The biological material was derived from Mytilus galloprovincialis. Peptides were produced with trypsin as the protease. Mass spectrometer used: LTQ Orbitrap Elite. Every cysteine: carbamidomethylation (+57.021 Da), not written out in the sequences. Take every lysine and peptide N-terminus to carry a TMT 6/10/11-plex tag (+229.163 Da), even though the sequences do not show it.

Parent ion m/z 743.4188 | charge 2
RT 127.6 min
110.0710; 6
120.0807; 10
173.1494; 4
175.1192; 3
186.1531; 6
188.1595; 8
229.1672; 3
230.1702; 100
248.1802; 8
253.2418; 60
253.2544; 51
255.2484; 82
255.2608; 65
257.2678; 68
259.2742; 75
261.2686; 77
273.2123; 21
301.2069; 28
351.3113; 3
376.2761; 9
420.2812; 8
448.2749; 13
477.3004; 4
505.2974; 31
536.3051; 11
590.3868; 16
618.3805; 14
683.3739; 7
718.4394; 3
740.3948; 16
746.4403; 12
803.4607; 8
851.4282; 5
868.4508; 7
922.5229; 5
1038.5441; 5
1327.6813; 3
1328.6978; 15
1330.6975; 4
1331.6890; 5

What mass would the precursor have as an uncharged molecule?
In daltons, 1484.823, from (m/z − 1.00728) × 2.

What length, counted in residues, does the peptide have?
9 residues in total.

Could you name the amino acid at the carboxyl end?
Residue: lysine (K).

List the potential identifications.
AFGIQGFCK (almost certain, 99%)

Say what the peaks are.
120.0807  imm(F)
230.1702  cleaved tag
273.2123  a1+
301.2069  b1+
376.2761  y1+
420.2812  a2+
448.2749  b2+
477.3004  a3+
505.2974  b3+
536.3051  y2+
590.3868  a4+
618.3805  b4+
683.3739  y3+
718.4394  a5+
740.3948  y4+
746.4403  b5+
803.4607  b6+
851.4282  y5-NH3+
868.4508  y5+